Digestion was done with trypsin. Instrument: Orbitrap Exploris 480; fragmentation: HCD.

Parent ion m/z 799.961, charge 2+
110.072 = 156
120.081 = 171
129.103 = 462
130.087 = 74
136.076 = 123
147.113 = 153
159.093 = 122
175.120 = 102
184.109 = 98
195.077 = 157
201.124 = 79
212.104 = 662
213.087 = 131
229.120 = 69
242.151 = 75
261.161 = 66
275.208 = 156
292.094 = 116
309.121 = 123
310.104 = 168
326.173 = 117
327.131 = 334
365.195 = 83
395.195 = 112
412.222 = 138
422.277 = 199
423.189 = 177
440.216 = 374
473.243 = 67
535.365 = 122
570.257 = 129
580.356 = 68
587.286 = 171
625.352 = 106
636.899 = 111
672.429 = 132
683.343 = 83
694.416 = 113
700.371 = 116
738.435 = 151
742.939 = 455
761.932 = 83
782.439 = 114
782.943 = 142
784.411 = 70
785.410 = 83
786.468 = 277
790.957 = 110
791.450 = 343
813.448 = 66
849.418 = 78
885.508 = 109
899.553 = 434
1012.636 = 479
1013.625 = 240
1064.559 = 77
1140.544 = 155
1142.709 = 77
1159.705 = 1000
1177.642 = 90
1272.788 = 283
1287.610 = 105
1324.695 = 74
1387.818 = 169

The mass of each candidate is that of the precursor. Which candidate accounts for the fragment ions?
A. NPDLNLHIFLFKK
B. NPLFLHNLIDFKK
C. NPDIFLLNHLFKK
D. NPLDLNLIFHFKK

The answer is NPDIFLLNHLFKK, option C. Number of matched b and y ions: 17 for A, 9 for B, 23 for C and 12 for D.

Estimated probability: 99%
Ions assigned: 147.113 -> y1, 275.208 -> y2, 422.277 -> y3, 535.365 -> y4, 672.429 -> y5, 786.468 -> y6, 899.553 -> y7, 1012.636 -> y8, 1159.705 -> y9, 580.356 -> y9++, 1272.788 -> y10, 636.899 -> y10++, 1387.818 -> y11, 694.416 -> y11++, 742.939 -> y12++, 212.104 -> b2, 327.131 -> b3, 440.216 -> b4, 587.286 -> b5, 700.371 -> b6, 813.448 -> b7, 1064.559 -> b9, 1177.642 -> b10, 129.103 -> y1-H2O, 130.087 -> y1-NH3, 195.077 -> b2-NH3, 309.121 -> b3-H2O, 310.104 -> b3-NH3, 423.189 -> b4-NH3, 570.257 -> b5-NH3, 683.343 -> b6-NH3, 184.109 -> a2, 412.222 -> a4, 790.957 -> parent-H2O++, 791.450 -> parent-NH3++, 201.124 -> internal DI-CO, 213.087 -> internal PD, 229.120 -> internal DI, 261.161 -> internal IF, 326.173 -> internal PDI, 365.195 -> internal LNH, 473.243 -> internal PDIF, 110.072 -> Imm-H, 120.081 -> Imm-F